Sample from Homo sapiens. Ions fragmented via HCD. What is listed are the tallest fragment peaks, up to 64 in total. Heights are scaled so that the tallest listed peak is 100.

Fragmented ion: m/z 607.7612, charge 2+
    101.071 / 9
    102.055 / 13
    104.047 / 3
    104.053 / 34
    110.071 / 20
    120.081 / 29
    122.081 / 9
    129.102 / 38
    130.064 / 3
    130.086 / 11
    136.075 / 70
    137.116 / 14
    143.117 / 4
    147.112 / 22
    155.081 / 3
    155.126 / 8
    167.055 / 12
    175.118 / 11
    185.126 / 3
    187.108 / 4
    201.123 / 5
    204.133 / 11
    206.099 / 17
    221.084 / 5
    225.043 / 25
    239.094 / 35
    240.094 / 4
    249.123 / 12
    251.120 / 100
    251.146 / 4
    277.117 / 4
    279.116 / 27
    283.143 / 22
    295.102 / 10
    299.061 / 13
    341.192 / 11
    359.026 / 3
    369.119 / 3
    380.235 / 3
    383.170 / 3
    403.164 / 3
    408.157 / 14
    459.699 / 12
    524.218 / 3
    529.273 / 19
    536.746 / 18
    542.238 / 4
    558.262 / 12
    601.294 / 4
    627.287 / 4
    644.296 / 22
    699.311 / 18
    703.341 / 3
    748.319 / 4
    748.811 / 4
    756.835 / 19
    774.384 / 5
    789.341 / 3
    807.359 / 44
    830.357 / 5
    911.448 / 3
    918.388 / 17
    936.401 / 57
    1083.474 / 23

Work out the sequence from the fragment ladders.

The 2+ precursor ion, m/z 607.7612, has neutral mass 1213.508 Da.

y ions: C-terminus first, starting mass water plus a proton (19.018):
y1 147.112: +128.094 = K
y2 204.133: +57.021 = G
y3 341.192: +137.059 = H
y5 529.273: +188.081 = tentatively G + M, or S + T, order unknown
y6 644.296: +115.023 = D
y7 807.359: +163.063 = Y
y8 936.401: +129.042 = perhaps E
y9 1083.474: +147.073 = F
Beyond the last y ion, up to the whole peptide (MH+): 131.04 = M

The b ladder begins at 1.007 (a proton) and is read from the N-terminus:
b2 279.116: +278.109 = tentatively D + Y, or F + M, order unknown
b3 408.157: +129.041 = perhaps E

What the steps support is MF<129.041>YD<188.081>HGK; they leave the rest open.

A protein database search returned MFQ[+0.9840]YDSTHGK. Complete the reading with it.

- Q[+0.9840]: calculated 129.043, observed 129.041
- ST: calculated 188.080, observed 188.081
Peptide mass: 1213.507 Da (calculated).

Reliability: firm, 99%
Fragment annotation:
imm M: 104.053
imm H: 110.071
imm F: 120.081
y(1)-18: 129.102
y(1)-17: 130.086
imm Y: 136.075
y(1): 147.112
y(2)-17: 187.108
y(2): 204.133
int FQ[+0.9840]-28: 249.123
a(2): 251.120
int FQ[+0.9840]: 277.117
b(2): 279.116
y(3): 341.192
b(3): 408.157
y(8)-18(2+): 459.699
y(5): 529.273
y(9)(2+): 542.238
y(6): 644.296
y(7)-18: 789.341
y(7): 807.359
y(8)-18: 918.388
y(8): 936.401
y(9): 1083.474